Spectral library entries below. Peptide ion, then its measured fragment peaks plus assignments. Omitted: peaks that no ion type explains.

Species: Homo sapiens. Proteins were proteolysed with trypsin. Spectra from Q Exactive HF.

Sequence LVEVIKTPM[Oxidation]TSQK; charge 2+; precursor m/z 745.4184
129.103 59 y1-H2O
147.112 15 y1
185.164 76 a2
213.159 78 b2
229.117 18 internal-VE
275.169 10 y2
342.203 100 b3
441.272 42 b4
607.338 9 y11-CH4SO++
639.345 18 y11++
643.336 19 y6-CH4SO
707.341 47 y6
713.423 17 p-CH4SO++
808.377 20 y7
872.481 47 y8-CH4SO
936.476 48 y8
1049.564 22 y9
1213.673 12 y11-CH4SO
Confidence: very high